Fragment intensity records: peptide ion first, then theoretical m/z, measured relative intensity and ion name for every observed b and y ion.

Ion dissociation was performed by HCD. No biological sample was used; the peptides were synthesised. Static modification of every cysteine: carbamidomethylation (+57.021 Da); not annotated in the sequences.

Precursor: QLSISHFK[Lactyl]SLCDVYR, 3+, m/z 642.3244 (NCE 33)
175.119 100 y1
242.150 34 b2
329.182 15 b3
338.182 31 y2
437.251 75 y3
529.298 26 b5
552.278 62 y4
813.425 38 b7

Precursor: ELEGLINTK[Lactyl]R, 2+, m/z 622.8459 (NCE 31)
175.119 100 y1
243.134 19 b2
352.208 5 y5++
372.177 6 b3
375.235 23 y2
476.283 21 y3
542.282 9 b5
590.326 88 y4
703.410 79 y5
769.409 1 b7
816.494 13 y6
873.515 54 y7
1002.558 50 y8

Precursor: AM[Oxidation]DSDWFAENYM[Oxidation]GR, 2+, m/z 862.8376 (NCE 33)
175.119 36 y1
219.080 66 b2
232.140 25 y2
334.107 35 b3
379.176 19 y3
421.139 11 b4
536.166 32 b5
542.239 14 y4
656.282 39 y5
722.245 7 b6
785.325 37 y6
856.362 100 y7
869.313 7 b7
1003.430 83 y8
1189.510 37 y9
1304.536 19 y10
1391.568 13 y11
1506.595 20 y12

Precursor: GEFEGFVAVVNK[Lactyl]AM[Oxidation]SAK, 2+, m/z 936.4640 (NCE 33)
147.113 21 y1
187.071 52 b2
218.150 8 y2
305.182 16 y3
334.140 100 b3
452.217 29 y4
463.182 8 b4
520.204 6 b5
523.254 27 y5
667.272 7 b6
723.371 12 y6
766.341 3 b7
837.413 28 y7
936.482 26 y8
1035.550 22 y9
1106.587 40 y10
1205.656 18 y11
1409.746 5 y13

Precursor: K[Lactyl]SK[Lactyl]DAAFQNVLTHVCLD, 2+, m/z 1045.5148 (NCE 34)
288.155 100 b2
488.271 95 b3
603.298 96 b4
674.336 26 b5
724.375 32 b12++
745.373 28 b6
892.441 23 b7

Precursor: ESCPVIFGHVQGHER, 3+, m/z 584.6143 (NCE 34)
175.119 50 y1
217.082 100 b2
221.114 3 y3++
377.113 3 b3
431.718 23 y7++
460.228 16 y8++
498.242 15 y4
533.763 30 y9++
590.305 33 y10++
626.300 28 y5
639.839 11 y11++
686.318 5 b6
688.365 26 y12++
725.369 27 y6
862.428 10 y7
919.449 26 y8
1066.518 28 y9
1179.602 13 y10

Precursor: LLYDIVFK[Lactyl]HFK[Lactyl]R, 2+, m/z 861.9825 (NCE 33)
175.119 27 y1
227.175 39 b2
375.235 7 y2
390.239 5 b3
503.777 7 y6++
505.266 42 b4
522.303 22 y3
553.311 5 y7++
609.853 13 y8++
618.350 7 b5
659.362 49 y4
667.367 6 y9++
748.898 17 y10++
805.440 8 y11++
859.478 44 y5
1006.547 100 y6
1105.615 90 y7
1218.699 28 y8
1333.726 43 y9
1496.790 42 y10
1609.874 4 y11

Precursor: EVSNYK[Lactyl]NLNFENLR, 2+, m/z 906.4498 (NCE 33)
175.119 100 y1
229.118 29 b2
288.203 27 y2
316.150 14 b3
402.246 20 y3
531.289 25 y4
593.257 10 b5
678.357 26 y5
792.394 52 y12++
792.400 52 y6
905.484 31 y7
1019.527 84 y8
1219.643 73 y9
1382.706 20 y10
1583.781 15 y12